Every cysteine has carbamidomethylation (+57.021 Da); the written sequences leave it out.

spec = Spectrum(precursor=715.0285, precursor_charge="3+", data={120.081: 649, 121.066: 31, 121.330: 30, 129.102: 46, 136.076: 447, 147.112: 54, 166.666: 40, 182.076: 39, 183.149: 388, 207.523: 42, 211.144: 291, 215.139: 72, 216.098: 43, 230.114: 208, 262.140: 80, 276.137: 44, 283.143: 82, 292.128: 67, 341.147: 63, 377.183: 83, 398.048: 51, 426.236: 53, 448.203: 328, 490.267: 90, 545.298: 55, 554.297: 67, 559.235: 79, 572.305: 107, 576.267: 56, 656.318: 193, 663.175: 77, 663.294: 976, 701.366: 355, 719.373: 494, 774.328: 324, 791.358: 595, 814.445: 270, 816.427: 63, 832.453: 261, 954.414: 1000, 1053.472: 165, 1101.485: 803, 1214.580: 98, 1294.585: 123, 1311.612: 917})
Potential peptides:
- ITQTQFLPLFYQSQGEDK (0.99)
PTMs: none | Formula: C98H147N23O31 | Calculated mass: 2142.0633 Da | Precursor mass error: +0.2 ppm | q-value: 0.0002 | From protein: phosphoinositide 5-phosphatase (LOC113497272, A0A7E5VW39) | Residues: 99-116 | Observed mass: 2142.064 Da | Order not fixed by the main ion series: I1-T2, Q3-Q5, G15-E16
Assigned peaks:
147.112	y1
262.140	y2
448.203	y4
576.267	y5
663.294	y6
791.358	y7
954.414	y8
1101.485	y9
1214.580	y10
1311.612	y11
656.318	y11++
215.139	b2
572.305	b5
719.373	b6
832.453	b7
129.102	y1-H2O
559.235	y5-NH3
774.328	y7-NH3
1294.585	y11-NH3
426.236	b4-H2O
554.297	b5-H2O
701.366	b6-H2O
814.445	b7-H2O
183.149	internal LP-CO
211.144	internal LP
216.098	internal QS
230.114	internal TQ
276.137	internal QF
292.128	internal YQ
377.183	internal TQF
490.267	internal TQFL
120.081	imm(F)
136.076	imm(Y)

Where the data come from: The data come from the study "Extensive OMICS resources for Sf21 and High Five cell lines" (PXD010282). Organisms in this study: Spodoptera frugiperda and Trichoplusia ni. Sample details: strain: High Five; material: cells; extract: tryptic peptides, high pH reversed-phase prefractionated; method: MaxQuant Andromeda peak list, HCD FTMS. The digesting enzyme was trypsin. These are deconvoluted peaks, so an ion of higher charge, the precursor included, can appear at its 1+ m/z.